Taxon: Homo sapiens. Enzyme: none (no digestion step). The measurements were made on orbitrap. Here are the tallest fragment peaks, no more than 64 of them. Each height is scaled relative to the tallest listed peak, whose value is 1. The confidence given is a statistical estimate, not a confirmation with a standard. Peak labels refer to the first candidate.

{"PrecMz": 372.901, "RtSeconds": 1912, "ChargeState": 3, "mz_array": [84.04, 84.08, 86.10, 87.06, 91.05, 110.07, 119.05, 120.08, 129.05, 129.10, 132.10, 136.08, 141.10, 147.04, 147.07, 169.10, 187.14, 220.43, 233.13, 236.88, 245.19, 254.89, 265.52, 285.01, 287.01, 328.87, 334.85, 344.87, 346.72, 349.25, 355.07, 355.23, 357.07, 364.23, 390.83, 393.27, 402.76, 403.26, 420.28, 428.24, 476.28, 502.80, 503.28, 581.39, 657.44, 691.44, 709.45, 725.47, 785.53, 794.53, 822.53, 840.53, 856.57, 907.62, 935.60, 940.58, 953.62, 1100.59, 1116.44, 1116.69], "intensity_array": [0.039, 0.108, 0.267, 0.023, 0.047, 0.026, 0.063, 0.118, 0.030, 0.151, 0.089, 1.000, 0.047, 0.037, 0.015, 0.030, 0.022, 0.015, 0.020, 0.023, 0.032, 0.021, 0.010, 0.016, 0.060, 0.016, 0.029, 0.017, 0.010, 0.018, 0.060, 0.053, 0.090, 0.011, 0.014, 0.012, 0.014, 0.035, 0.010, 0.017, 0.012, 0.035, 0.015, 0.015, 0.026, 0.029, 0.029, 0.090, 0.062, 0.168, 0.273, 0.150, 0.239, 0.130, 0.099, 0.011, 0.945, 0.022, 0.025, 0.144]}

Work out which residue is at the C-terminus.
Residue: leucine or isoleucine (L/I).

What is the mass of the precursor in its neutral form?
Subtract 1.00728 from the m/z and multiply the result by 3: 1115.681 Da.

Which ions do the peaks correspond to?
| m/z | ion |
|---|---|
| 132.10 | y1 +L |
| 245.19 | y2 +L |
| 657.44 | y5 +RKQ |
| 785.53 | y6 +K |
| 393.27 | y6++ |
| 856.57 | y7 +A |
| 953.62 | y8 +P |
| 420.28 | y7-NH3++ |
| 428.24 | b7-NH3++ |
| 233.13 | a2 |
| 1116.69 | prec |
| 141.10 | PA-CO internal |
| 169.10 | PA internal |
| 581.39 | PAKRK internal |
| 709.45 | PAKRKQ internal |
| 84.04 | imm(Q-NH3) |
| 84.08 | imm(K-NH3) |
| 86.10 | imm(L/I) |
| 136.08 | imm(Y) |

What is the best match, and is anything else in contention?
YPAKRKQLL - firm, 99%

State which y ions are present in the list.
y1, y2, y5, y6, y7 and y8.

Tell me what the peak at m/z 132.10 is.
That peak, m/z 132.10, is y1: the last residue (L), charge 1+.